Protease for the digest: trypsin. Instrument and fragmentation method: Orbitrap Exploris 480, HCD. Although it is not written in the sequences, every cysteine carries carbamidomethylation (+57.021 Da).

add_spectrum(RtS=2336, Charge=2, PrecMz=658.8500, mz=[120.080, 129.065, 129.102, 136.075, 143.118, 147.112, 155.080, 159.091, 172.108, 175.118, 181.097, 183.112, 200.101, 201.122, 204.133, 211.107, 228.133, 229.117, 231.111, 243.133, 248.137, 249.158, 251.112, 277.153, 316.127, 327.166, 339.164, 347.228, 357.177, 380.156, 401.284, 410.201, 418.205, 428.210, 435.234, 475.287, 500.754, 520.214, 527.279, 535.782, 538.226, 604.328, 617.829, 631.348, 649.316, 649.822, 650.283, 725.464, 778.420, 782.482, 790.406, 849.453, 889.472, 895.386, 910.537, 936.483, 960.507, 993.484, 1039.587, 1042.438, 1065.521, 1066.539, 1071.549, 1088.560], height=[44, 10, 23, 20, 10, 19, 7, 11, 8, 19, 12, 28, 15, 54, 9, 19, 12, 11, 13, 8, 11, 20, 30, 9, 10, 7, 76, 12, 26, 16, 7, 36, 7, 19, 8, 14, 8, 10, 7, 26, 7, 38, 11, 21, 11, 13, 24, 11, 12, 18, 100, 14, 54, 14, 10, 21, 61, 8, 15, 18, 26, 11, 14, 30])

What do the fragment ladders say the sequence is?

The uncharged mass of the precursor at m/z 658.8500 (2+) is 1315.685 Da.

y series read C-terminus first; origin at water plus a proton (19.018):
y1 147.112: +128.094 = K
y3 347.228: +200.116 = maybe L/I + S, or T + V; order not shown
y4 475.287: +128.059 = Q
y5 604.328: +129.041 = E
y6 790.406: +186.078 = W
y7 889.472: +99.066 = V
y8 960.507: +71.035 = A
y9 1088.560: +128.053 = Q
From the last y ion to the whole peptide (MH+): 228.13 = residues not identified by this step

Reading the b ions from the N-terminus, with a proton (1.007) as the start:
b2 229.117: +228.110 = maybe D + L/I, or E + V, or M + P; order not shown
b3 357.177: +128.060 = Q
b4 428.210: +71.033 = A
b5 527.279: +99.069 = V

These singly charged ions give only part of the sequence: [228.110 Da]QAVWEQ[200.116 Da]K.

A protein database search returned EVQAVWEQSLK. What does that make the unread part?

EV weighs 228.111, for the gap of 228.110.
SL weighs 200.116, for the gap of 200.116.
Whole peptide: calculated 1315.677 Da, measured 1315.685.

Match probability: 90%
Peak labels:
y1+	147.112
y3+	347.228
y4+	475.287
y5+	604.328
y6+	790.406
y7+	889.472
y8+	960.507
y9+	1088.560
b2+	229.117
b3+	357.177
b4+	428.210
b5+	527.279
y1-H2O+	129.102
y9-NH3+	1071.549
y9-H2O++	535.782
b2-H2O+	211.107
b3-H2O+	339.164
b4-H2O+	410.201
a2+	201.122
internal QA-CO	172.108
internal QA	200.101
internal VQ	228.133
internal WE	316.127
Imm-W	159.091